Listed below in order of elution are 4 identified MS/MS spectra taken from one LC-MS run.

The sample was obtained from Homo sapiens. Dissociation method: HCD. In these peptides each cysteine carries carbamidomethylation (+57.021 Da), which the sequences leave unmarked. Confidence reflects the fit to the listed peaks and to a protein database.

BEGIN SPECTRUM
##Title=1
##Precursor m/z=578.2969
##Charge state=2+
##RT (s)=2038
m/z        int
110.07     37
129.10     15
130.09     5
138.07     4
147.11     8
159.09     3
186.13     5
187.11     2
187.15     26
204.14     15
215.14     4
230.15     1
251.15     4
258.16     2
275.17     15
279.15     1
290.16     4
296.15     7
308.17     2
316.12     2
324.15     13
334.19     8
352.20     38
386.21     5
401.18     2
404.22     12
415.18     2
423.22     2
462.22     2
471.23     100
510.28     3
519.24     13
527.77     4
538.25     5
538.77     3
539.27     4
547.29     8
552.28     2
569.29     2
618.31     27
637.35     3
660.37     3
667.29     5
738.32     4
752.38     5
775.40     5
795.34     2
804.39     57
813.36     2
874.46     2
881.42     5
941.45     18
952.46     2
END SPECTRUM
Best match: TLHWVDEAGK
Confidence in the match: very strong, 99%
Formula: C52H78N14O16
Precursor error: +6.2 ppm
Matched intensity: 89%
Explained peaks:
- 147.11: y1
- 204.14: y2
- 275.17: y3
- 404.22: y4
- 519.24: y5
- 618.31: y6
- 804.39: y7
- 941.45: y8
- 471.23: y8++
- 527.77: y9++
- 215.14: b2
- 352.20: b3
- 637.35: b5
- 752.38: b6
- 881.42: b7
- 952.46: b8
- 129.10: y1-H2O
- 130.09: y1-NH3
- 186.13: y2-H2O
- 187.11: y2-NH3
- 386.21: y4-H2O
- 462.22: y8-H2O++
- 334.19: b3-H2O
- 187.15: a2
- 569.29: prec-H2O++
- 251.15: internal-LH
- 296.15: internal-HW-CO
- 316.12: internal-DEA
- 324.15: internal-HW
- 401.18: internal-WVD
- 415.18: internal-VDEA
- 423.22: internal-HWV
- 538.25: internal-HWVD
- 110.07: immonium H
- 159.09: immonium W

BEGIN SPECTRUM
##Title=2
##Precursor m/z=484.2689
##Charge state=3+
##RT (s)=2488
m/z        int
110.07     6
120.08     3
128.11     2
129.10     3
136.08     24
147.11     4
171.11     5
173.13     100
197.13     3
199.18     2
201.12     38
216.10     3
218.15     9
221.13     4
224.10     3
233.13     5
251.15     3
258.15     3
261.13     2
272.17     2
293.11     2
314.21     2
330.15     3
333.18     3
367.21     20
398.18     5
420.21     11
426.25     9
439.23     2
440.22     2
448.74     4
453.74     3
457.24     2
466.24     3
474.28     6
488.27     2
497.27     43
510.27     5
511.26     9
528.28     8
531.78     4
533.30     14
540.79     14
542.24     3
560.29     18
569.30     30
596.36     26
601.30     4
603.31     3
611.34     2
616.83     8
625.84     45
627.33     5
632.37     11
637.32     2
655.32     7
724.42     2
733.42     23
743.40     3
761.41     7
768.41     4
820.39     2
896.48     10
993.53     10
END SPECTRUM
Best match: SLLGSPYHLGPGPR
Confidence in the match: very strong, 99%
Formula: C66H103N19O18
Precursor error: +8.3 ppm
Matched intensity: 74%
Explained peaks:
- 272.17: y2
- 426.25: y4
- 596.36: y6
- 733.42: y7
- 367.21: y7++
- 896.48: y8
- 448.74: y8++
- 993.53: y9
- 497.27: y9++
- 540.79: y10++
- 569.30: y11++
- 625.84: y12++
- 201.12: b2
- 314.21: b3
- 466.24: y5-NH3
- 531.78: y10-H2O++
- 560.29: y11-H2O++
- 616.83: y12-H2O++
- 173.13: a2
- 171.11: internal-LG
- 233.13: internal-PY-CO
- 251.15: internal-HL
- 258.15: internal-LGS
- 261.13: internal-PY
- 398.18: internal-PYH
- 110.07: immonium H
- 136.08: immonium Y

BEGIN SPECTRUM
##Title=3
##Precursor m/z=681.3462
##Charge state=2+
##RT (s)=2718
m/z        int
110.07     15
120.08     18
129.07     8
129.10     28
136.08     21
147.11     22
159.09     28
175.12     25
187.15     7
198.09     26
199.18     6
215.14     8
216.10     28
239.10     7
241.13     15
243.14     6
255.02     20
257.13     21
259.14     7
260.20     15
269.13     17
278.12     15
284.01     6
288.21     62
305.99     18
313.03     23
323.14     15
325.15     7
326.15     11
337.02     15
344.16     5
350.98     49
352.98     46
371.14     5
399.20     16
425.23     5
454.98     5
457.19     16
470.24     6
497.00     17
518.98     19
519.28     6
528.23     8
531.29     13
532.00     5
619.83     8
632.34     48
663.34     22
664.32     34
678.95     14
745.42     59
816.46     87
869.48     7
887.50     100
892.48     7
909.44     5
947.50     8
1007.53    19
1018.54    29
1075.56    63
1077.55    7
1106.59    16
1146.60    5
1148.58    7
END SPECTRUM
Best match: AGSAGMAALTQDIR
Confidence in the match: strong, 90%
Formula: C55H96N18O20S
Precursor error: +0.7 ppm
Matched intensity: 49%
Explained peaks:
- 175.12: y1
- 288.21: y2
- 531.29: y4
- 632.34: y5
- 745.42: y6
- 816.46: y7
- 887.50: y8
- 1018.54: y9
- 1075.56: y10
- 1146.60: y11
- 129.07: b2
- 216.10: b3
- 344.16: b5
- 869.48: y8-H2O
- 198.09: b3-H2O
- 269.13: b4-H2O
- 326.15: b5-H2O
- 457.19: b6-H2O
- 528.23: b7-H2O
- 187.15: internal-LT-CO
- 215.14: internal-LT

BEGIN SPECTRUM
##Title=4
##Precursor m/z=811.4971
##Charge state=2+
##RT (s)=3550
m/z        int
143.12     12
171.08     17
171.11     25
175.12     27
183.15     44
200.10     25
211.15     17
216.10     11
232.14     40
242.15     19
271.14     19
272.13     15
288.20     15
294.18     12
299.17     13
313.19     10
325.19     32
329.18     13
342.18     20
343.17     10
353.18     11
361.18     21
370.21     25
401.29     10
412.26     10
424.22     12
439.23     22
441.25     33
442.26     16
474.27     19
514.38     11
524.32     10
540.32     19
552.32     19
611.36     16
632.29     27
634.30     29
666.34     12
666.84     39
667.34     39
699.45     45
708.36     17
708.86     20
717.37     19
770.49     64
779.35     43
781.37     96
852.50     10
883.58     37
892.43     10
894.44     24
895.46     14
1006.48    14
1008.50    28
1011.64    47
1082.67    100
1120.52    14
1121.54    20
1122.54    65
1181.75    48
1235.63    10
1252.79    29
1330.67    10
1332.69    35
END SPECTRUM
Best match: AVAQAVAQLAGQLLIR
Confidence in the match: very strong, 99%
Formula: C72H128N22O20
Precursor error: +7.5 ppm
Matched intensity: 41%
Explained peaks:
- 175.12: y1
- 288.20: y2
- 401.29: y3
- 514.38: y4
- 699.45: y6
- 770.49: y7
- 883.58: y8
- 1011.64: y9
- 1082.67: y10
- 1181.75: y11
- 1252.79: y12
- 171.11: b2
- 242.15: b3
- 370.21: b4
- 441.25: b5
- 540.32: b6
- 611.36: b7
- 852.50: b9
- 353.18: b4-NH3
- 424.22: b5-NH3
- 143.12: a2
- 271.14: internal-AQA
- 299.17: internal-VAQ
- 313.19: internal-AQL
- 412.26: internal-VAQL